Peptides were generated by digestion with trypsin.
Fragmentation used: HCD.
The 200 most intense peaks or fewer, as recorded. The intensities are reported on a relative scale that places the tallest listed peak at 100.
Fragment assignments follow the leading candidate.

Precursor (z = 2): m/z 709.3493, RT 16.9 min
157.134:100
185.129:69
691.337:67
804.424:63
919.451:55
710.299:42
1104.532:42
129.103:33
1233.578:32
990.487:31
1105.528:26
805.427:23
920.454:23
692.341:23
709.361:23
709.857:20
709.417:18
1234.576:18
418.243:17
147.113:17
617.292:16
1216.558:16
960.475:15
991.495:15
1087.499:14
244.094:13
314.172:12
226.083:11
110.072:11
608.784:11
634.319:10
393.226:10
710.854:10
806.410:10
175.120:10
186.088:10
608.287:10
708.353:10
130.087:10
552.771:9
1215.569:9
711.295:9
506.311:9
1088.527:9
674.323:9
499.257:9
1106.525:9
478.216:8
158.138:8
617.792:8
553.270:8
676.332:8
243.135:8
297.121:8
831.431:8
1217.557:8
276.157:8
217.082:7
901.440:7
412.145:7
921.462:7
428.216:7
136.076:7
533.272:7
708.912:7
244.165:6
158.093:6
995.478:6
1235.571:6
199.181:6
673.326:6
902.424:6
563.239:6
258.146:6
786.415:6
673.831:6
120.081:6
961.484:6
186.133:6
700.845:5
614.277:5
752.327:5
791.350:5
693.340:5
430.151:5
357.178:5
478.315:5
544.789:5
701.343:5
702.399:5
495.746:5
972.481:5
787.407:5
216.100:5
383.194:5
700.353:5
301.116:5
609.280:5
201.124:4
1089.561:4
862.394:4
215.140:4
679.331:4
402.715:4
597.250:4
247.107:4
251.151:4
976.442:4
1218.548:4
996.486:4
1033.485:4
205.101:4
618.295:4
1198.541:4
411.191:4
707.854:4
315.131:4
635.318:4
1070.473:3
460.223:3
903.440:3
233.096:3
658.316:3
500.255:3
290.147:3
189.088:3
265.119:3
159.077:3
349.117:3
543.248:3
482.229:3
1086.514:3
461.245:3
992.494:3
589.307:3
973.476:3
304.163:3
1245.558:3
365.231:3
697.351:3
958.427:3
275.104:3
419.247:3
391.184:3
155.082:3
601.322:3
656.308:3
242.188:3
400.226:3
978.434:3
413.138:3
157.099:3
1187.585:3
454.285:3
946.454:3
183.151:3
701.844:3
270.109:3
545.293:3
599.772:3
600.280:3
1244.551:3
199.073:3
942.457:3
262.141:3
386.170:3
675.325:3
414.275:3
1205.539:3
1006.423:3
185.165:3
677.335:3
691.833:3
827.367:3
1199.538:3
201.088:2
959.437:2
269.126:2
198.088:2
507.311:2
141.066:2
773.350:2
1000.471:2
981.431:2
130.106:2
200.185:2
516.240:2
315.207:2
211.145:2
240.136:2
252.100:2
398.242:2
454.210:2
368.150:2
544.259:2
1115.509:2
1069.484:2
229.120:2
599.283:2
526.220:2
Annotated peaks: 147.113: y1 +K, 262.141: y2 +D, 418.243: y3 +R, 533.272: y4 +D, 634.319: y5 +T, 691.337: y6 +G, 804.424: y7 +L, 402.715: y7²⁺, 919.451: y8 +D, 990.487: y9 +A, 495.746: y9²⁺, 1104.532: y10 +N, 552.771: y10²⁺, 1233.578: y11 +E, 617.292: y11²⁺, 185.129: b2 +AL, 314.172: b3 +E, 428.216: b4 +N, 499.257: b5 +A, 614.277: b6 +D, 1000.471: b10, 129.103: y1-H2O, 130.087: y1-NH3, 516.240: y4-NH3, 673.326: y6-H2O, 786.415: y7-H2O, 901.440: y8-H2O, 902.424: y8-NH3, 972.481: y9-H2O, 1086.514: y10-H2O, 1087.499: y10-NH3, 544.259: y10-NH3²⁺, 1215.569: y11-H2O, 1216.558: y11-NH3, 608.287: y11-H2O²⁺, 608.784: y11-NH3²⁺, 411.191: b4-NH3, 482.229: b5-NH3, 597.250: b6-NH3, 157.134: a2, 700.353: parent-H2O²⁺, 700.845: parent-NH3²⁺, 141.066: GT-H2O internal, 158.093: NA-CO internal, 159.077: GT internal, 186.088: NA internal, 189.088: TD-CO internal, 199.073: TD-H2O internal, 201.124: DL-CO internal, 215.140: LE-CO internal, 216.100: EN-CO internal, 217.082: TD internal, 226.083: EN-H2O internal, 229.120: DL internal, 243.135: LE internal, 244.094: EN internal, 297.121: ENA-H2O internal, 301.116: NAD internal, 315.131: ENA internal, 357.178: LEN internal, 130.106: y1-H2O iso1, 158.138: a2 iso1, 186.133: b2 iso1, 419.247: y3 iso1, 500.255: b5 iso1, 553.270: y10²⁺ iso1, 617.792: y11²⁺ iso1, 618.295: y11²⁺ iso2, 635.318: y5 iso1, 692.341: y6 iso1, 693.340: y6 iso2, 701.343: parent-NH3²⁺ iso1, 701.844: parent-NH3²⁺ iso2, 805.427: y7 iso1, 920.454: y8 iso1, 921.462: y8 iso2, 973.476: y9-H2O iso1, 991.495: y9 iso1, 992.494: y9 iso2, 1105.528: y10 iso1, 1106.525: y10 iso2, 1217.557: y11-NH3 iso1, 1234.576: y11 iso1, 1235.571: y11 iso2
Sequences that fit:
  ALENADLGTDRDK (confident)
Elemental formula: C57H96N18O24
Calculated monoisotopic mass: 1416.6845 Da
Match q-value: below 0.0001
Neutral mass: 1416.684 Da
Order not shown by the fragments: A1-L2